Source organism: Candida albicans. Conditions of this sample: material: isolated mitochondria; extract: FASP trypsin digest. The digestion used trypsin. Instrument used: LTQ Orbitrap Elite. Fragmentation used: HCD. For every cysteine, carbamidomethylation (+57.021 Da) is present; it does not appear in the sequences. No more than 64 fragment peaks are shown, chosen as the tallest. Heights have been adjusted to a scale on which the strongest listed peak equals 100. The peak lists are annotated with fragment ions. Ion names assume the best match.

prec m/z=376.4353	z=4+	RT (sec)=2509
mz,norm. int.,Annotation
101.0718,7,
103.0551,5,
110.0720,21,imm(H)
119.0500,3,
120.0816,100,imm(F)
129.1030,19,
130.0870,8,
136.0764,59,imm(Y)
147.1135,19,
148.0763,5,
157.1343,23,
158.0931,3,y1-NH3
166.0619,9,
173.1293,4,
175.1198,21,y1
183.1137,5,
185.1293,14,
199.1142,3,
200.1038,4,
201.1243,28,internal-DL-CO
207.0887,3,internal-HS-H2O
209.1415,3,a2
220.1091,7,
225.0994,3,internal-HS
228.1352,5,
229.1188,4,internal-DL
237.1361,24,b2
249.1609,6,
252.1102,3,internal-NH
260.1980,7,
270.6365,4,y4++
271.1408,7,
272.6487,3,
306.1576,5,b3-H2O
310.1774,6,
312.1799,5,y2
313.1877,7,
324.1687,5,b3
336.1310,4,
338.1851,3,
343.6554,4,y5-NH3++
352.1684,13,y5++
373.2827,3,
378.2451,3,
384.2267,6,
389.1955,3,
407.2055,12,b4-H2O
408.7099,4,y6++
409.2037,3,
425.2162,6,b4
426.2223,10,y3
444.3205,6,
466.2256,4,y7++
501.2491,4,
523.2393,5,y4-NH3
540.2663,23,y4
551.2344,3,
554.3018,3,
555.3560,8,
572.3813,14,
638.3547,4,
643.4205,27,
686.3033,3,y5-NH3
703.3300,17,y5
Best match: VHSTFDLYNNHR - firm, 99%
PTMs: none; Formula: C66H95N21O20; Calculated mass: 1501.7062 Da; Share of listed intensity explained: 59%; Bonds covered: 10 of 11; Source protein: Uncharacterized protein (CAALFM_C405310WA, A0A1D8PMA4); Location: 110-121; Protein's organism: Candida albicans